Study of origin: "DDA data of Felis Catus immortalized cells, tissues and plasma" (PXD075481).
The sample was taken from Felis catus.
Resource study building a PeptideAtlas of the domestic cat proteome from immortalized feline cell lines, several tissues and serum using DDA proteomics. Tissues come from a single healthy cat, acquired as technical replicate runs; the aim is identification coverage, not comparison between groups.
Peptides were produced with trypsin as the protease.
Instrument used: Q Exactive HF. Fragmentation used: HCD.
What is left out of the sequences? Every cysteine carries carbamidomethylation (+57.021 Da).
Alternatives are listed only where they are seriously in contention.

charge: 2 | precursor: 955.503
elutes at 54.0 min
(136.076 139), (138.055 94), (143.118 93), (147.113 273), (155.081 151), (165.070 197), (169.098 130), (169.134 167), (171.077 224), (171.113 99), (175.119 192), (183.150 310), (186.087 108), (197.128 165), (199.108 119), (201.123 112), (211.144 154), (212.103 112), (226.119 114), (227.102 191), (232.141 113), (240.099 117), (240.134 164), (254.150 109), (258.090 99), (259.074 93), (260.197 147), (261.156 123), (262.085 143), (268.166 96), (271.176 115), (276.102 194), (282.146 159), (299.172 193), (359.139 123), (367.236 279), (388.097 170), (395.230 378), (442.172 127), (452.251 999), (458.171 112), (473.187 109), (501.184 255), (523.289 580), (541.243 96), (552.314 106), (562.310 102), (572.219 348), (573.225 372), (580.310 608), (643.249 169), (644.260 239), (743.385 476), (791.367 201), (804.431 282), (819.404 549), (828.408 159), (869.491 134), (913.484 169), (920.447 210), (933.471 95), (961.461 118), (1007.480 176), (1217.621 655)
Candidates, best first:
- [Gln->pyro-Glu]-QAVLGAGLPLSTPCTTVNK, 0.99
Elemental formula: C83H140N22O27S
Calculated monoisotopic mass: 1908.9979 Da
Bond coverage: 11 of 18
Protein match: Acetyl-CoA acetyltransferase, mitochondrial (ACAT1, A0ABI7XE45)
Protein's organism: Felis catus
Neutral mass: 1908.991 Da
Order taken from the database: Q1-V3, P9-L10, P13-V17
Peak assignments: [(452.251, "b5"), (1217.621, "y11"), (580.310, "b7"), (523.289, "b6"), (819.404, "y7"), (395.230, "b4"), (367.236, "a4"), (147.113, "y1"), (920.447, "y8"), (299.172, "int LGAG"), (1007.480, "y9"), (282.146, "b3"), (155.081, "a2"), (261.156, "y2"), (359.139, "int TPC"), (254.150, "a3"), (186.087, "int GAG"), (552.314, "a7"), (268.166, "int GLP")]